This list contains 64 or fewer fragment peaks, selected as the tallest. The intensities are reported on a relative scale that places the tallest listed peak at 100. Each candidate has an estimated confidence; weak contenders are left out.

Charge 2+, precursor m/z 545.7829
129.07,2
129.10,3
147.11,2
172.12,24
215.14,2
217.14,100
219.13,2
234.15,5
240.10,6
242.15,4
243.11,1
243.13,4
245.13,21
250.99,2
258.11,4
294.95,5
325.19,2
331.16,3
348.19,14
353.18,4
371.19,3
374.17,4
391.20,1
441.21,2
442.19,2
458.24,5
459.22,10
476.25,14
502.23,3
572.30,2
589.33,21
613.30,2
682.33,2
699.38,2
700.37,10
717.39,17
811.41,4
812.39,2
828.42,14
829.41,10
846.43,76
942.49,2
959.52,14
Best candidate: MIEQLQNSK (confidence 99%)
Formula: C45H79N13O16S | Mass error: +2.2 ppm | Bonds covered: 8 of 8 | Taxon: Homo sapiens | Precursor neutral mass: 1089.551 Da | Order taken from the database: none
Peaks accounted for: y1-H2O+ at 129.10, y1+ at 147.11, int IE-CO at 215.14, a2+ at 217.14, y2+ at 234.15, int EQ-H2O at 240.10, int QL at 242.15, int QN at 243.11, int IE at 243.13, b2+ at 245.13, int EQ at 258.11, y3-NH3+ at 331.16, y3+ at 348.19, int IEQ-H2O at 353.18, int IEQ at 371.19, b3+ at 374.17, y4-H2O+ at 458.24, y4-NH3+ at 459.22, y4+ at 476.25, b4+ at 502.23, y5-NH3+ at 572.30, y5+ at 589.33, y6-H2O+ at 699.38, y6-NH3+ at 700.37, y6+ at 717.39, y7-H2O+ at 828.42, y7-NH3+ at 829.41, y7+ at 846.43, y8-NH3+ at 942.49, y8+ at 959.52

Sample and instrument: Material from Homo sapiens was analysed. Fragment ions were generated by HCD.